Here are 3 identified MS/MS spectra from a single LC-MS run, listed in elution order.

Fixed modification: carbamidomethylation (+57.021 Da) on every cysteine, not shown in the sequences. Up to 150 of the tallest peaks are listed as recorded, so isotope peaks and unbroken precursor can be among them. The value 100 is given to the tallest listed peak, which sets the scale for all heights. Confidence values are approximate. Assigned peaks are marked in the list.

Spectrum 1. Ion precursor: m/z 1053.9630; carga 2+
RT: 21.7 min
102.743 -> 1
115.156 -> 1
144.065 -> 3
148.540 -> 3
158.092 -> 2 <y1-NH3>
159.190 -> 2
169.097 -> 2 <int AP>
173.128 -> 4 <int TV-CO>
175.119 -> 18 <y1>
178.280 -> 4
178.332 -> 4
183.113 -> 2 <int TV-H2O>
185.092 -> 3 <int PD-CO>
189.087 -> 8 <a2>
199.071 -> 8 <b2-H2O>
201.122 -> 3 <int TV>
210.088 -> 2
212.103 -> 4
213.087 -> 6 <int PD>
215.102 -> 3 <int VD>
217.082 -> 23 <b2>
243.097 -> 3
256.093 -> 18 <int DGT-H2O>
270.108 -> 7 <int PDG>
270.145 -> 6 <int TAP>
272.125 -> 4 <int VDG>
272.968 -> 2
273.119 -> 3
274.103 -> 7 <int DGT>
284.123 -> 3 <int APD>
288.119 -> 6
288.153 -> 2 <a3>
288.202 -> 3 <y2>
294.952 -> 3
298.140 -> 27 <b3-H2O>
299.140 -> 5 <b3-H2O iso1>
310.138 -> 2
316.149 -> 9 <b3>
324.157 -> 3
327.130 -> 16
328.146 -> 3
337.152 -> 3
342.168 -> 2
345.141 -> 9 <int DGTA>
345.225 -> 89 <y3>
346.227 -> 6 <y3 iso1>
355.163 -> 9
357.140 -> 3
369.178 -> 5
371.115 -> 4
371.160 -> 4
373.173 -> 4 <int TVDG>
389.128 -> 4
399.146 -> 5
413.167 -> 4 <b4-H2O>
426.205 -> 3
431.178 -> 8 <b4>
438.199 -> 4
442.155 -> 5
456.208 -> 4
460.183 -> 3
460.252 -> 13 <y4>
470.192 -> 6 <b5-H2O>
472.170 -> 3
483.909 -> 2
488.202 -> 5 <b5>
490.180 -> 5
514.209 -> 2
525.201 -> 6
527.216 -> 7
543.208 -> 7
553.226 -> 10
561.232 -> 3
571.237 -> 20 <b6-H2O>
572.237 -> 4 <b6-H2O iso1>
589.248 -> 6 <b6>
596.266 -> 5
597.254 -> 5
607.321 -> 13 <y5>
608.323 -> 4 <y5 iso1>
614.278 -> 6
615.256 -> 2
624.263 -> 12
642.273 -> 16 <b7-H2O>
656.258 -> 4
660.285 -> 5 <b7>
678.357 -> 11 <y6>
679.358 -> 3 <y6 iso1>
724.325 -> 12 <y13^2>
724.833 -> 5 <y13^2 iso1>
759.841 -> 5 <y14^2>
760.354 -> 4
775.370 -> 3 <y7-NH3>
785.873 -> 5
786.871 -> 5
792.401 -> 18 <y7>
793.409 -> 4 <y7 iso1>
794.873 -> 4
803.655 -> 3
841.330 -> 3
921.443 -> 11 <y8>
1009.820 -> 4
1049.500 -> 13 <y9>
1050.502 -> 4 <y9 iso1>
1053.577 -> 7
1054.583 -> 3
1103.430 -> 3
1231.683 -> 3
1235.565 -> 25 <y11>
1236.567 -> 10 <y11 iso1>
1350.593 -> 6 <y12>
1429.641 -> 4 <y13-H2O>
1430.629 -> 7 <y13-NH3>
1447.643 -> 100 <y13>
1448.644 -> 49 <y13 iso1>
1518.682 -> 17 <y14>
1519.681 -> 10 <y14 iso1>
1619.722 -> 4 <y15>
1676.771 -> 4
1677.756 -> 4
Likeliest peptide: DTVDGTAPDGEQENAFDGLR
Est. probability: 99%

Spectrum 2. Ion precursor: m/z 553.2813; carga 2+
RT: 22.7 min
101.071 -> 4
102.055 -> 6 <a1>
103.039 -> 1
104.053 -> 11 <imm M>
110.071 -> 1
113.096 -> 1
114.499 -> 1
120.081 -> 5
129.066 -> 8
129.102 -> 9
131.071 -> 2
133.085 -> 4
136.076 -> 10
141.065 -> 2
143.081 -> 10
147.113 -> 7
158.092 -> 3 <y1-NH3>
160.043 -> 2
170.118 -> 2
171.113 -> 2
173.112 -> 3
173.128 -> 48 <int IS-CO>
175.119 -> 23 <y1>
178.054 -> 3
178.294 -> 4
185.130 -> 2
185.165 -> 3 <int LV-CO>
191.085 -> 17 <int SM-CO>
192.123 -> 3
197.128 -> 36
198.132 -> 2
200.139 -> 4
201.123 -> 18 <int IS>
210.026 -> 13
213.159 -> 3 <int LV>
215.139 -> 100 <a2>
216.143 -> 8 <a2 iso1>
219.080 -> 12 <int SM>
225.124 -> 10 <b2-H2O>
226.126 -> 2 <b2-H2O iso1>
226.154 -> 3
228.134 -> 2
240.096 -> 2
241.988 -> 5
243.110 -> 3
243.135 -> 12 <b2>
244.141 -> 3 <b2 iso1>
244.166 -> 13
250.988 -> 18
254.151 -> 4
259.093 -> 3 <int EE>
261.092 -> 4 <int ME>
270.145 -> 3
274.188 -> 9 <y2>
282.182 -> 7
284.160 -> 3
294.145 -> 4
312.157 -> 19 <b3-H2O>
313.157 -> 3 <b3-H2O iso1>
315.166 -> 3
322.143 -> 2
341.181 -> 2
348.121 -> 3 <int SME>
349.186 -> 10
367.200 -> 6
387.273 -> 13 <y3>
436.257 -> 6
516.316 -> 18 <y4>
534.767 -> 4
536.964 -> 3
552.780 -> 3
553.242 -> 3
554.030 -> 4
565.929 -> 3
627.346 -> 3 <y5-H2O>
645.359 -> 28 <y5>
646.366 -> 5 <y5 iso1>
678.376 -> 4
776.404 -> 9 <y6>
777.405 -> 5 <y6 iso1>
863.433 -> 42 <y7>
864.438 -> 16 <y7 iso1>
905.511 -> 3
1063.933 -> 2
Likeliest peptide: EISMEELVR
Est. probability: 99%

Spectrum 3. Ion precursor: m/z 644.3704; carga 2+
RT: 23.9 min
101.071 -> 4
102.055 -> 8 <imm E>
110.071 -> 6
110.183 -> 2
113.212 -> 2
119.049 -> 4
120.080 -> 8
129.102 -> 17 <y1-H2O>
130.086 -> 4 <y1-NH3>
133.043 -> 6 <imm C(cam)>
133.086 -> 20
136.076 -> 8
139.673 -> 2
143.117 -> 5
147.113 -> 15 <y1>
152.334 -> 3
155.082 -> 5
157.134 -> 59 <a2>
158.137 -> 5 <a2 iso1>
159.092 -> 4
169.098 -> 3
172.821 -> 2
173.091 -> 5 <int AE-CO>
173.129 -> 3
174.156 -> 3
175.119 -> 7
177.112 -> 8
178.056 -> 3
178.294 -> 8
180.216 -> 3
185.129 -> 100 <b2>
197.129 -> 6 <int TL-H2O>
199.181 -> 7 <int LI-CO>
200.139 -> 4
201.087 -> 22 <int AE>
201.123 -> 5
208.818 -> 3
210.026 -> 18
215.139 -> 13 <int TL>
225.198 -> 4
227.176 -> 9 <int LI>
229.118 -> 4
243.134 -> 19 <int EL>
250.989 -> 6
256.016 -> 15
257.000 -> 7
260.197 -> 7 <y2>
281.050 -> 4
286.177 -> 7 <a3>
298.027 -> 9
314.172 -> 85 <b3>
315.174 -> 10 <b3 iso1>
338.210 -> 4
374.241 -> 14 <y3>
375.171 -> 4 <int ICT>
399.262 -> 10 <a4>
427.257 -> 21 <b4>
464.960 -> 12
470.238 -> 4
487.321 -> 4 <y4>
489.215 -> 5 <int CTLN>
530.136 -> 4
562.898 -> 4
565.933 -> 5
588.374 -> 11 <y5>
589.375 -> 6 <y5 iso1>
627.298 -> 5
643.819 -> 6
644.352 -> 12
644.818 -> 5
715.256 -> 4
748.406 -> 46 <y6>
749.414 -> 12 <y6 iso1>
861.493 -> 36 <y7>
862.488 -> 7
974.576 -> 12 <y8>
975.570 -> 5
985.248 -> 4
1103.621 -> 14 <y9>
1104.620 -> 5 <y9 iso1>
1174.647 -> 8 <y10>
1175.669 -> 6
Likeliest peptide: IAELICTLNIK
Est. probability: 99%

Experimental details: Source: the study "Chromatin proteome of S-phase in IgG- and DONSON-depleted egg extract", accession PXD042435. Source species: Xenopus laevis. Sample details: material: egg extract replicating chromatin; fraction: band 02. The proteins had been digested by trypsin. The peptides were measured on Orbitrap Fusion Lumos.